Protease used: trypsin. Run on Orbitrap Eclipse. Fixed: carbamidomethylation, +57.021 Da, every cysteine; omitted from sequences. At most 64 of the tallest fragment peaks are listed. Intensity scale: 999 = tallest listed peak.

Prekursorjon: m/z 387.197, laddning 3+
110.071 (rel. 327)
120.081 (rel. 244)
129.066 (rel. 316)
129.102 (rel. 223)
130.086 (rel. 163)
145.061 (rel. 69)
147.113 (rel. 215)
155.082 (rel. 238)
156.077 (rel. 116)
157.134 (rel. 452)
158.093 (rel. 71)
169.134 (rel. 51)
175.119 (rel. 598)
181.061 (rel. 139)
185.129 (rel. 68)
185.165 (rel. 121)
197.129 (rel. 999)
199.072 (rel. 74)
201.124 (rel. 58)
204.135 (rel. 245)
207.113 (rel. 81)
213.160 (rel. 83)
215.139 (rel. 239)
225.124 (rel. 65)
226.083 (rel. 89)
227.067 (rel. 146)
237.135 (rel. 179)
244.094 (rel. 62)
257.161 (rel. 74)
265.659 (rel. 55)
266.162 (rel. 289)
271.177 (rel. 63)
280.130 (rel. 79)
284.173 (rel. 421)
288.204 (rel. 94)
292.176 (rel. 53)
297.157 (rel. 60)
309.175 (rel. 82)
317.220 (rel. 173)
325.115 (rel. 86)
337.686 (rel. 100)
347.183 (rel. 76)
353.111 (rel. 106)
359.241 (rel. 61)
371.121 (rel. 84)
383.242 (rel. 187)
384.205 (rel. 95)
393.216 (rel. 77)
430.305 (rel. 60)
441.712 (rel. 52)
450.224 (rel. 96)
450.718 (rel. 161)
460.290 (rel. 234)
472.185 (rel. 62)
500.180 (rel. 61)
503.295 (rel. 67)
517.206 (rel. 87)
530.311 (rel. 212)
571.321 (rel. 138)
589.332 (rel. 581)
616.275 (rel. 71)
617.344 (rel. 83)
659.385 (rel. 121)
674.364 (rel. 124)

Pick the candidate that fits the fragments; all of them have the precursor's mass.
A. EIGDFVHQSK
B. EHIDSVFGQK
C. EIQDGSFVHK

C fits best.

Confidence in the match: very strong, 99%
Peak identities: 110.07 = imm H, 120.08 = imm F, 129.10 = y1-H2O+, 130.09 = y1-NH3+, 147.11 = y1+, 215.14 = a2+, 225.12 = b2-H2O+, 265.66 = y4++, 266.16 = y2-H2O+, 284.17 = y2+, 309.18 = y5++, 337.69 = y6++, 383.24 = y3+, 384.21 = int(FVH), 450.22 = y8-H2O++, 450.72 = y8-NH3++, 530.31 = y4+, 617.34 = y5+, 674.36 = y6+